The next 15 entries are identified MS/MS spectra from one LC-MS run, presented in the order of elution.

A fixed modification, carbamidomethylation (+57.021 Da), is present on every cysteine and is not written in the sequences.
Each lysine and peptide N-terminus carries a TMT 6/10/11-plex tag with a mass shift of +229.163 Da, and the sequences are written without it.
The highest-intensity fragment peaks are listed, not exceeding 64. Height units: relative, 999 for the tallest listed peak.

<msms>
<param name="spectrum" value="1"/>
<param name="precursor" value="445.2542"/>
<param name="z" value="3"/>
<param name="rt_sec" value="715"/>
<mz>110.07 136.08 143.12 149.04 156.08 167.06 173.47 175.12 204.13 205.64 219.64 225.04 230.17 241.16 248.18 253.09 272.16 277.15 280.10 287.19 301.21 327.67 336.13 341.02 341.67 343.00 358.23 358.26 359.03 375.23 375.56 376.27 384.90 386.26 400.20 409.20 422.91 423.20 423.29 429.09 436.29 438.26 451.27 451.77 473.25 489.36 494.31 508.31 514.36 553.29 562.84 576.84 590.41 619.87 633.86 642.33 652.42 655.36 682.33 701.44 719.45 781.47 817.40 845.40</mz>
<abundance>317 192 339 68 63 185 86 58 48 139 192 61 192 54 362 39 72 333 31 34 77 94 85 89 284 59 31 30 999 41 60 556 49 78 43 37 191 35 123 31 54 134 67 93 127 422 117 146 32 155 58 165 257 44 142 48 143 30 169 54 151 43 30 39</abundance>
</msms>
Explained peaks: {"immonium H": 110.07, "immonium Y": 136.08, "b2^2+": 219.64, "tag ion": 230.17, "b3^2+": 277.15, "b1": 301.21, "b4^2+": 341.67, "y1-18": 358.26, "y1": 376.27, "b5^2+": 423.20, "b2": 438.26, "y2": 489.36, "b3": 553.29, "y3": 652.42, "b4": 682.33, "y4": 781.47, "a5": 817.40, "b5": 845.40}
Assignment: AHDEYLK, probability 99%
Mass error: -2.7 ppm
Cleavages seen: 6 of 6

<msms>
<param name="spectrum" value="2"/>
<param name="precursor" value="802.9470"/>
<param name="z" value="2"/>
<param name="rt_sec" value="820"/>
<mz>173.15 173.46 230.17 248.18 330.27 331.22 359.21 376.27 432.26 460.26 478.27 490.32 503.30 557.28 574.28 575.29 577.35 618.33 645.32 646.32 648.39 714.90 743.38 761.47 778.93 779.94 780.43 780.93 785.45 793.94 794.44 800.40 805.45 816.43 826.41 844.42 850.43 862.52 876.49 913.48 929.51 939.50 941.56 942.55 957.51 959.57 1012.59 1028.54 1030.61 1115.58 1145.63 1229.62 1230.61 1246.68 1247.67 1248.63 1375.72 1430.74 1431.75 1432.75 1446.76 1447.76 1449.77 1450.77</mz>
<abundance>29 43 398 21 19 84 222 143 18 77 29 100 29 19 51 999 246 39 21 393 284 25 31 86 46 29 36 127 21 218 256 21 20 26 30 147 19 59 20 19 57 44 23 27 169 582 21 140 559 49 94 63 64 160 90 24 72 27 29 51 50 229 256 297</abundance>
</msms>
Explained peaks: {"tag ion": 230.17, "a1": 331.22, "b1": 359.21, "y1": 376.27, "a2": 432.26, "b2": 460.26, "y2": 490.32, "b3-18": 557.28, "b3": 575.29, "y3": 577.35, "a4": 618.33, "b4": 646.32, "y4": 648.39, "b5": 743.38, "y5": 761.47, "p-18^2+": 793.94, "p-17^2+": 794.44, "a6": 816.43, "b6-18": 826.41, "b6": 844.42, "y6": 862.52, "a7": 929.51, "b7-18": 939.50, "y7-18": 941.56, "y7-17": 942.55, "b7": 957.51, "y7": 959.57, "y8-18": 1012.59, "b8": 1028.54, "y8": 1030.61, "b9": 1115.58, "y9": 1145.63, "b10": 1229.62, "y10": 1246.68}
Assignment: ETDAPTIASNK, probability 99%
Mass error: -1.8 ppm
Cleavages seen: 10 of 10

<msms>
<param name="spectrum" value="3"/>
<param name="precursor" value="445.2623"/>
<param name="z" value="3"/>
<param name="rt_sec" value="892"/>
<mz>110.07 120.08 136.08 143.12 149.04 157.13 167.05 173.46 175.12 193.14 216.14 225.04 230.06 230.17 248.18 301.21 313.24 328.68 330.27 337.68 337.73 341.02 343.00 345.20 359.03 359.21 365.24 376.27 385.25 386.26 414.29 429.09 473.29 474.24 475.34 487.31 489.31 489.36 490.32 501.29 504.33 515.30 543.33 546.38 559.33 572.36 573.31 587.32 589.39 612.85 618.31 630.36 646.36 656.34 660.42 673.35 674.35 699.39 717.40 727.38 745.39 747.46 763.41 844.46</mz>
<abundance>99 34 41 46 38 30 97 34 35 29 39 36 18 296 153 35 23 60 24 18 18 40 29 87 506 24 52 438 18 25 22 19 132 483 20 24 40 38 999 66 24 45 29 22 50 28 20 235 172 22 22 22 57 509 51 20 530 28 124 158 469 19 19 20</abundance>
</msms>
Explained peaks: {"tag ion": 230.17, "b1": 345.20, "y1": 376.27, "y2-17": 473.29, "b2": 474.24, "y2": 490.32, "a3": 559.33, "y3-17": 572.36, "b3": 587.32, "y3": 589.39, "a4": 646.36, "b4-18": 656.34, "y4": 660.42, "b4": 674.35, "a5": 717.40, "b5-18": 727.38, "b5": 745.39, "b6": 844.46}
Assignment: DEISAVNK, probability 99%
Mass error: -0.3 ppm
Cleavages seen: 7 of 7

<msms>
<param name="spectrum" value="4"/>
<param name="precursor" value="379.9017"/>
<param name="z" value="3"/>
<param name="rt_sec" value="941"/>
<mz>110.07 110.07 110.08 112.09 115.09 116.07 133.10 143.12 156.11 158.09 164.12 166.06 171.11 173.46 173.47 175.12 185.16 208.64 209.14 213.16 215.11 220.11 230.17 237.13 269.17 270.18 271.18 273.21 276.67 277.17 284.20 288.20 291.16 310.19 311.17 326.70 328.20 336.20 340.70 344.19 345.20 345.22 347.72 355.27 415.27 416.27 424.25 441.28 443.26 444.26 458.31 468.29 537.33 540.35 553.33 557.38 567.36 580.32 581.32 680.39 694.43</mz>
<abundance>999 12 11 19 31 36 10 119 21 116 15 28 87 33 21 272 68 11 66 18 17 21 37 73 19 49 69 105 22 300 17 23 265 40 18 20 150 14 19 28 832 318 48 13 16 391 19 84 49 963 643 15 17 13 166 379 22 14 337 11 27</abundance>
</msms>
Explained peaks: {"immonium H": 110.07, "immonium R-17": 112.09, "internal IG-28": 143.12, "y1-17": 158.09, "internal IG": 171.11, "y1": 175.12, "internal VI-28": 185.16, "internal VH-28": 209.14, "internal VI": 213.16, "tag ion": 230.17, "internal VH": 237.13, "internal VIG": 270.18, "y2-17": 271.18, "internal IGI": 284.20, "y2": 288.20, "b3^2+": 291.16, "y3-17": 328.20, "internal VHV": 336.20, "b4^2+": 340.70, "b1": 345.20, "y3": 345.22, "y6^2+": 347.72, "a2": 416.27, "y4-17": 441.28, "b2": 444.26, "y4": 458.31, "y5-17": 540.35, "a3": 553.33, "y5": 557.38, "b3": 581.32, "b4": 680.39, "y6": 694.43}
Assignment: DVHVIGIR, probability 99%
Mass error: -3.2 ppm
Cleavages seen: 7 of 7

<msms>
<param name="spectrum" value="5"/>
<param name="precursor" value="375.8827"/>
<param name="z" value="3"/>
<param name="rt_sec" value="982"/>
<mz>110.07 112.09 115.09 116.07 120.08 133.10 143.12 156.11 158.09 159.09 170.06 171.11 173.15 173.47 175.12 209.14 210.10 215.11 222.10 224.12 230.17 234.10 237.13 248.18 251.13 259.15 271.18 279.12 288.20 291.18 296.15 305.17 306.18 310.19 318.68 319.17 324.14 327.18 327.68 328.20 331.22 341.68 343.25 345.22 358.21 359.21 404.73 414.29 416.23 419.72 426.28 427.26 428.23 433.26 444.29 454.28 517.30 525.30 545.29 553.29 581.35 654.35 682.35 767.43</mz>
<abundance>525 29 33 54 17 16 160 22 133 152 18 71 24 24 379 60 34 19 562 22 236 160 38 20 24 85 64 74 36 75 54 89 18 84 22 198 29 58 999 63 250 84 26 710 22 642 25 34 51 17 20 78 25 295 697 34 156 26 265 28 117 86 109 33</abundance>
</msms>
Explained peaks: {"immonium H": 110.07, "immonium R-17": 112.09, "internal GI-28": 143.12, "y1-17": 158.09, "immonium W": 159.09, "internal GI": 171.11, "y1": 175.12, "internal HV-28": 209.14, "tag ion": 230.17, "internal HV": 237.13, "y2-17": 271.18, "y2": 288.20, "y5^2+": 291.18, "internal WH-28": 296.15, "internal WH": 324.14, "y3-17": 328.20, "a1": 331.22, "b3^2+": 341.68, "y3": 345.22, "b1": 359.21, "b5^2+": 419.72, "y4-18": 426.28, "y4-17": 427.26, "y4": 444.29, "a2": 517.30, "b2": 545.29, "y5": 581.35, "a3": 654.35, "b3": 682.35, "y6": 767.43}
Assignment: EWHVGIR, probability 99%
Mass error: -2.7 ppm
Cleavages seen: 6 of 6

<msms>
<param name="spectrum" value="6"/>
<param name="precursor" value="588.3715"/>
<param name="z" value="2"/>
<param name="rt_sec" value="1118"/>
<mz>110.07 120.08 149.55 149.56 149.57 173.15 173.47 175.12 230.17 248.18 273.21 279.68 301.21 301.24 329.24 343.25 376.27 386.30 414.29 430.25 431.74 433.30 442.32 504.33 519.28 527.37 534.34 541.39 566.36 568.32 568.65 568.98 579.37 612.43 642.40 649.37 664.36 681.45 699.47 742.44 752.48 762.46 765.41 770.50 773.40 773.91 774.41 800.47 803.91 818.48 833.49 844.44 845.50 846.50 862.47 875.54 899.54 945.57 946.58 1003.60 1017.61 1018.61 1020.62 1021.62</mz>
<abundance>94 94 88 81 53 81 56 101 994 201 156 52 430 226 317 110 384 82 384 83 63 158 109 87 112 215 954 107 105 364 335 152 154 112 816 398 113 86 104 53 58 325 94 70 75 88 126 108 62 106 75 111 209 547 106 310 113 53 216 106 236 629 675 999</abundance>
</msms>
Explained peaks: {"tag ion": 230.17, "a1": 273.21, "b1": 301.21, "y1": 376.27, "a2": 386.30, "b2": 414.29, "b3": 527.37, "y3": 534.34, "p-18^2+": 579.37, "b4": 642.40, "y4": 649.37, "y5": 762.46, "b6": 800.47, "y6": 875.54}
Assignment: ALLDGTK, probability 95%
Mass error: -3.6 ppm
Cleavages seen: 5 of 6
Probable second peptide in the scan: LVVASAEPTCQK, charge 3, m/z 587.67; its peaks: b2 442.32, y2 504.33, b3 541.39, b4 612.43, y3 664.36, y4 765.41, b6 770.50, y5 862.47, b7 899.54

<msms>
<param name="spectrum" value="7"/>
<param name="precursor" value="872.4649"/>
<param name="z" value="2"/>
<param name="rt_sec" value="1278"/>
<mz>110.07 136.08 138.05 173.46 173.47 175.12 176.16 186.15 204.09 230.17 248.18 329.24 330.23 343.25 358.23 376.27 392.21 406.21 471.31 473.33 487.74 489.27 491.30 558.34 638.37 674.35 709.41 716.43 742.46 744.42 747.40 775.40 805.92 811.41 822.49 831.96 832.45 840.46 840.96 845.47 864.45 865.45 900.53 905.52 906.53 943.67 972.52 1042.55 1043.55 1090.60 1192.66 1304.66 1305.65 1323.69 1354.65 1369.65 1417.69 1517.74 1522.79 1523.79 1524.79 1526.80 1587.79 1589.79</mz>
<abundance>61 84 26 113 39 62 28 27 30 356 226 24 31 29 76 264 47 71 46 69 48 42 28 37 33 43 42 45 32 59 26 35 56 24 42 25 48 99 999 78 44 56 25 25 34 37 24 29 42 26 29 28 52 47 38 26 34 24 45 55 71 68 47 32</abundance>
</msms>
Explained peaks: {"tag ion": 230.17, "a1": 330.23, "b1": 358.23, "y1": 376.27, "b2": 489.27, "y2": 491.30, "y3": 638.37, "y4": 709.41, "a5": 747.40, "b5": 775.40, "y5": 822.49, "p-64^2+": 840.46, "y6-64": 905.52, "b8-64": 1042.55, "y8-64": 1090.60}
Assignment: QMTGQM(+15.99)LAFDK, probability 90%
Mass error: +2.9 ppm
Cleavages seen: 8 of 10

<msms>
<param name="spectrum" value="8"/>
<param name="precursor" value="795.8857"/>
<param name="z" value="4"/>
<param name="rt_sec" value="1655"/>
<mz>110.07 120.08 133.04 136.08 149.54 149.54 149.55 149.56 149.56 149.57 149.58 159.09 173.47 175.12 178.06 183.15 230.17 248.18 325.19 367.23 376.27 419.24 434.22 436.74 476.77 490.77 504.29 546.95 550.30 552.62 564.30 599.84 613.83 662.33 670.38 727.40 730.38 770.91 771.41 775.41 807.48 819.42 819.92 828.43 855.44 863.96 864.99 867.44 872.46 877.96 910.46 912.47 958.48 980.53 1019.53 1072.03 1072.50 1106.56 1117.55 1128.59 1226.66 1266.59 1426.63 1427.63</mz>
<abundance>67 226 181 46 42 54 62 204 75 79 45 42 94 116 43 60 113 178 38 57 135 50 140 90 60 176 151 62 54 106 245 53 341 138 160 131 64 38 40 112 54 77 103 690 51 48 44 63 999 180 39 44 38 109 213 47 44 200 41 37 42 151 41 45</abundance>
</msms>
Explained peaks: {"immonium H": 110.07, "immonium F": 120.08, "immonium C(cam)": 133.04, "y1": 175.12, "tag ion": 230.17, "internal PLN": 325.19, "b1": 367.23, "y3": 419.24, "b5^2+": 434.22, "y7^2+": 436.74, "b6^2+": 490.77, "b2": 504.29, "b12^3+": 552.62, "b7^2+": 564.30, "b8^2+": 613.83, "y5": 662.33, "b9^2+": 670.38, "b10^2+": 727.40, "b4": 730.38, "b11^2+": 770.91, "b11^2+ isotope": 771.41, "y6": 775.41, "b12-18^2+": 819.42, "b12-17^2+": 819.92, "b12^2+": 828.43, "y7-17": 855.44, "b5": 867.44, "y7": 872.46, "b13^2+": 877.96, "b6": 980.53, "y8": 1019.53, "b16-18^2+": 1072.50, "y9": 1106.56, "b8": 1226.66, "y10": 1266.59, "y11": 1426.63, "y11 isotope": 1427.63}
Assignment: HHPEHIFVLNSDVCCSFPLNEMLR, probability 99%
Mass error: -5.3 ppm
Cleavages seen: 20 of 23

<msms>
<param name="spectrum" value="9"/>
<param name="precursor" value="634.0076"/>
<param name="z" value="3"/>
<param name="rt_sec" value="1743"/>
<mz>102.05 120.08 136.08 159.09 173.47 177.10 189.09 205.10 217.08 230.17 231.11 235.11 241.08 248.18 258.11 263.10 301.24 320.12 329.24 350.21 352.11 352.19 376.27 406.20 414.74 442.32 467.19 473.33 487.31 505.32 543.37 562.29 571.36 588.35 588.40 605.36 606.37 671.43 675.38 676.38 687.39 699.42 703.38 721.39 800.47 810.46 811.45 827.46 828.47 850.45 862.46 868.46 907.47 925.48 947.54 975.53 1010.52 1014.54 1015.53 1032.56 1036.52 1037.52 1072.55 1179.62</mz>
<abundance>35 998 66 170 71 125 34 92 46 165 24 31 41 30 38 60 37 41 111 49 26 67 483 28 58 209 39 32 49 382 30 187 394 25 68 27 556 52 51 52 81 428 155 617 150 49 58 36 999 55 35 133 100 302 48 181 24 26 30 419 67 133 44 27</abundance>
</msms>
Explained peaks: {"immonium E": 102.05, "immonium F": 120.08, "internal FG-28": 177.10, "internal DT-28": 189.09, "internal FG": 205.10, "internal DT": 217.08, "tag ion": 230.17, "internal FD-28": 235.11, "internal EQ": 258.11, "internal FD": 263.10, "a1": 301.24, "internal GFD": 320.12, "b1": 329.24, "y4-18^2+": 352.19, "y1": 376.27, "b2": 442.32, "internal FGFD": 467.19, "y2-18": 487.31, "y2": 505.32, "a3": 543.37, "b3": 571.36, "y3-18": 588.35, "y3": 606.37, "a4": 671.43, "b4": 699.42, "y4-18": 703.38, "y4": 721.39, "a5": 800.47, "b5-18": 810.46, "b5-17": 811.45, "b5": 828.47, "y5-18": 850.45, "y5": 868.46, "y6-18": 907.47, "y6": 925.48, "a6": 947.54, "b6": 975.53, "b7-18": 1014.54, "b7-17": 1015.53, "b7": 1032.56, "y7": 1072.55, "b8": 1179.62}
Assignment: VLEQEFGFDTEK, probability 99%
Mass error: -1.1 ppm
Cleavages seen: 11 of 11

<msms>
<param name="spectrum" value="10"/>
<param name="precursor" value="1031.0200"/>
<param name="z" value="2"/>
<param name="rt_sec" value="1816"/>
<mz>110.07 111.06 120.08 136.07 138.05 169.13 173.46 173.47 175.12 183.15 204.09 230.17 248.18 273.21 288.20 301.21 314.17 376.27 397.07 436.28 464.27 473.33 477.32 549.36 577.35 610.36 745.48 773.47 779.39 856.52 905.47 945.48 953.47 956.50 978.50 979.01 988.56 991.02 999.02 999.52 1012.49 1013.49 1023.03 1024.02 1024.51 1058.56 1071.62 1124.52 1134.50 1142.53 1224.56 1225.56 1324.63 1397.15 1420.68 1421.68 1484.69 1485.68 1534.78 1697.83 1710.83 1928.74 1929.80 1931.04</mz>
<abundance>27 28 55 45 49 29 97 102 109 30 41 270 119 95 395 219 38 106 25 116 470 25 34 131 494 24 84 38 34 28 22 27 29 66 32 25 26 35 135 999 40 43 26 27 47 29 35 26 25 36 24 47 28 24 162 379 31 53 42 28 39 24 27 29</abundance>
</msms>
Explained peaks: {"immonium F": 120.08, "immonium Y": 136.07, "y1": 175.12, "tag ion": 230.17, "a1": 273.21, "y2": 288.20, "b1": 301.21, "a2": 436.28, "b2": 464.27, "a3": 549.36, "b3": 577.35, "a5": 745.48, "b5": 773.47, "b6-64": 856.52, "p-64^2+": 999.02, "y9": 1012.49, "y9 isotope": 1013.49, "y11-64": 1224.56, "y13-64": 1420.68, "y13": 1484.69, "y13 isotope": 1485.68}
Assignment: AYLPVM(+15.99)ESFGFNGDLR, probability 90%
Mass error: +0.7 ppm
Cleavages seen: 7 of 15

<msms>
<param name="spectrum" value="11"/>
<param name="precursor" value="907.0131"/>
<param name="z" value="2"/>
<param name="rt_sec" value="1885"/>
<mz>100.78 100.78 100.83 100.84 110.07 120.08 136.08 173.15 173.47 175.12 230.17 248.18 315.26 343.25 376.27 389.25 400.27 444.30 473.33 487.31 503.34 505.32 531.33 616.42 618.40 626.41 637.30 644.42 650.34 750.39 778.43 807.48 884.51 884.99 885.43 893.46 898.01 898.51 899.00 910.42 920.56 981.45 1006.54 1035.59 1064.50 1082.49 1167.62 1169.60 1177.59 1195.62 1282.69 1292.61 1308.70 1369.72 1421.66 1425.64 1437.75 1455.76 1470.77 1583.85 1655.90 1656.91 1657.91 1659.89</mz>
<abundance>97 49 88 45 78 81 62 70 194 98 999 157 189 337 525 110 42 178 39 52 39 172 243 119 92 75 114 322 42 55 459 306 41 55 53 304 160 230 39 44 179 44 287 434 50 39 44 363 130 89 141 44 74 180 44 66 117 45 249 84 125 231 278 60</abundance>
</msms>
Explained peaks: {"immonium Y": 136.08, "tag ion": 230.17, "a1": 315.26, "b1": 343.25, "y1": 376.27, "b2": 444.30, "y2-18": 487.31, "a3": 503.34, "y2": 505.32, "b3": 531.33, "a4": 616.42, "y3": 618.40, "b4-18": 626.41, "b4": 644.42, "y4": 778.43, "b5": 807.48, "y5": 893.46, "p-18^2+": 898.01, "p-18^2+ isotope": 898.51, "b6": 920.56, "y6": 1006.54, "b7": 1035.59, "a8": 1167.62, "y7": 1169.60, "b8": 1195.62, "y8": 1282.69, "b9": 1308.70, "y9": 1369.72, "b10": 1437.75, "y10": 1470.77}
Assignment: LTSLYLDCLEK, probability 99%
Mass error: +0.4 ppm
Cleavages seen: 10 of 10

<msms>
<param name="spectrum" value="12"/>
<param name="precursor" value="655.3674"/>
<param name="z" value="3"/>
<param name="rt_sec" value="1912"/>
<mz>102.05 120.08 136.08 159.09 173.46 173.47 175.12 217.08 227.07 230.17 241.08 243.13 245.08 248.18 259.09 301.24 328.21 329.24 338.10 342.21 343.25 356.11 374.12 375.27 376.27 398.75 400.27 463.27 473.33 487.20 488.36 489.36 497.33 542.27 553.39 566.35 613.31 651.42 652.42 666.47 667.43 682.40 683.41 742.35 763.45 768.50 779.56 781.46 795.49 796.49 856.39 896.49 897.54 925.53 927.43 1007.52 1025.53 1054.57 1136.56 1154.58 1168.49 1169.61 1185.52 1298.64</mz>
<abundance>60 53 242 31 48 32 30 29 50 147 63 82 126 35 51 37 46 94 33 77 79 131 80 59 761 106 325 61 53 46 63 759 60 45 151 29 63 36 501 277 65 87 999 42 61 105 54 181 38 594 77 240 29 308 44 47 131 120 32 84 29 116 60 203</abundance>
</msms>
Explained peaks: {"immonium E": 102.05, "immonium F": 120.08, "immonium Y": 136.08, "y1": 175.12, "tag ion": 230.17, "b1": 343.25, "y4": 542.27, "b3": 553.39, "y5": 613.31, "b4": 666.47, "y6": 742.35, "b5": 779.56, "y7": 856.39, "y8": 927.43, "y11": 1185.52}
Assignment: LPILIGSNANEAGFYR, probability 90%
Mass error: +3.7 ppm
Cleavages seen: 10 of 15

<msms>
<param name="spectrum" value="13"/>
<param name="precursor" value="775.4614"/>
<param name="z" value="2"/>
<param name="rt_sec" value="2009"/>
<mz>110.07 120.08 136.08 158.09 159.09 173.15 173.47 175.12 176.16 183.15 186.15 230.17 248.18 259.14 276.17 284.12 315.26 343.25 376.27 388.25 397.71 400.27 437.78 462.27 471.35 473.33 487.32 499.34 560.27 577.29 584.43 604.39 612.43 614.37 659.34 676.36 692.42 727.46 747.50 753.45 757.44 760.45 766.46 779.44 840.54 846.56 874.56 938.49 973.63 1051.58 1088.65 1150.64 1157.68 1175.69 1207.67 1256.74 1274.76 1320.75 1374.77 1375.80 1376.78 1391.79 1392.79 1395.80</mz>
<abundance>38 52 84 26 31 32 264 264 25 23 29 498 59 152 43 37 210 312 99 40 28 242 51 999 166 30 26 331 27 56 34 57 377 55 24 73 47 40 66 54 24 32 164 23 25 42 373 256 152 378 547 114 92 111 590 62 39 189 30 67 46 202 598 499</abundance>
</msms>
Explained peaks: {"immonium Y": 136.08, "y1-17": 158.09, "y1": 175.12, "tag ion": 230.17, "y2-17": 259.14, "y2": 276.17, "a1": 315.26, "b1": 343.25, "b2": 400.27, "y4": 462.27, "a3": 471.35, "b3": 499.34, "y5-17": 560.27, "y5": 577.29, "a4": 584.43, "b4": 612.43, "y6-17": 659.34, "y6": 676.36, "p-18^2+": 766.46, "a6": 846.56, "b6": 874.56, "y8": 938.49, "b7": 973.63, "y9": 1051.58, "b8": 1088.65, "y10": 1150.64, "b9-18": 1157.68, "b9": 1175.69, "y11": 1207.67, "b10-18": 1256.74, "b10": 1274.76, "b11": 1375.80}
Assignment: LGVLYVVDSVTR, probability 99%
Mass error: +0.3 ppm
Cleavages seen: 10 of 11

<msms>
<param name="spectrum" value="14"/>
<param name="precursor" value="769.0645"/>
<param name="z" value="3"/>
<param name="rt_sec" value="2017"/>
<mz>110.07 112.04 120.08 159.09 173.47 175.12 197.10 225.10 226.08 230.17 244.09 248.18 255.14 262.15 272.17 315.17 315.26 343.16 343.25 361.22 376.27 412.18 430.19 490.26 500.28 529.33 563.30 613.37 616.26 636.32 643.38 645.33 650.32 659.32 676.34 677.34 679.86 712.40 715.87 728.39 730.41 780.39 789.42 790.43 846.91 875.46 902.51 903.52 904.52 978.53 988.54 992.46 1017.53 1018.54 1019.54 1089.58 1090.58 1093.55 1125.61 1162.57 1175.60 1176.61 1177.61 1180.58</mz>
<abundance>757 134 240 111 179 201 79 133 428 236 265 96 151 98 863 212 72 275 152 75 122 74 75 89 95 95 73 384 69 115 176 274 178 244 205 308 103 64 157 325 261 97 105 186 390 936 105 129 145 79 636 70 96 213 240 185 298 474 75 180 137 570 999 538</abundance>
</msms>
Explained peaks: {"immonium H": 110.07, "immonium F": 120.08, "immonium W": 159.09, "y1": 175.12, "internal SH-28": 197.10, "internal SH": 225.10, "tag ion": 230.17, "y2-17": 255.14, "y2": 272.17, "a1": 315.26, "b1": 343.25, "y4": 500.28, "b2": 529.33, "y9^2+": 563.30, "y5": 613.37, "b3": 643.38, "b9-18^2+": 650.32, "b9^2+": 659.32, "b4-18": 712.40, "b10^2+": 715.87, "y6": 728.39, "b4": 730.41, "b11-18^2+": 780.39, "b12^2+": 846.91, "y7": 875.46, "b6": 978.53, "y8": 988.54, "b7": 1093.55, "y9": 1125.61, "b8-18": 1162.57, "b8": 1180.58}
Assignment: IWNSFTDSHLFDIVEPR, probability 99%
Mass error: -1.1 ppm
Cleavages seen: 14 of 16

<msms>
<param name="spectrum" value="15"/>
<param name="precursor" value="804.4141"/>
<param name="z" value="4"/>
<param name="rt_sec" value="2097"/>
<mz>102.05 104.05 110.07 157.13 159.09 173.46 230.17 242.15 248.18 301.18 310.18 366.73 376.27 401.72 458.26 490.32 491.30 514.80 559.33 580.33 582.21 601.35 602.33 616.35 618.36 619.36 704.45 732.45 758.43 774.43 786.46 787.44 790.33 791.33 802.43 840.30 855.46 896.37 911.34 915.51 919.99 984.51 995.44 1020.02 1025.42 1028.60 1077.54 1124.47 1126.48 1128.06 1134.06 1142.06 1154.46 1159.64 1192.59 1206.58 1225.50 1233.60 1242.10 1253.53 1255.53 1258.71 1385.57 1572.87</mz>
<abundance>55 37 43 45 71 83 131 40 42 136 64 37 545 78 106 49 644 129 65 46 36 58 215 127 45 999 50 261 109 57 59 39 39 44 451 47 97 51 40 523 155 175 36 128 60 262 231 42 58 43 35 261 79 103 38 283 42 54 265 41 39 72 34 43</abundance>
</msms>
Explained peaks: {"immonium E": 102.05, "immonium M": 104.05, "immonium H": 110.07, "immonium W": 159.09, "tag ion": 230.17, "internal IQ": 242.15, "y3-18^2+": 301.18, "y3^2+": 310.18, "y4^2+": 366.73, "y1": 376.27, "y2": 491.30, "b3": 559.33, "y3-18": 601.35, "y3-17": 602.33, "b4": 616.35, "y3": 619.36, "y4": 732.45, "a5": 774.43, "y5-17": 786.46, "b5": 802.43, "b13^2+": 855.46, "b6": 915.51, "b14^2+": 919.99, "b15^2+": 984.51, "b16^2+": 1020.02, "b7": 1028.60, "b17^2+": 1077.54, "b18^2+": 1142.06, "b8": 1159.64, "b19^2+": 1206.58, "b20-17^2+": 1233.60, "b20^2+": 1242.10, "b9": 1258.71, "b12": 1572.87}
Assignment: SIEGWIIMVTNVHEEADEEAIQDK, probability 99%
Mass error: +0.1 ppm
Cleavages seen: 19 of 23

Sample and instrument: The sample is from Thermochaetoides thermophila. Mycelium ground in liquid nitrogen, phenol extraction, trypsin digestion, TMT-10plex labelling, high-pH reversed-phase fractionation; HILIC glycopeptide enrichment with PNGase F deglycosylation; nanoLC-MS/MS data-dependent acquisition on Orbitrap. Experimental condition: strain: CGMCC 3.17990; material: mycelium; medium: CCM medium; time: 3 days growth; temperature: 30, 50 and 55 °C mixed in one TMT set; fraction: 9. Digestion of the proteins employed trypsin. Recorded with HCD fragmentation (instrument: Q Exactive Plus).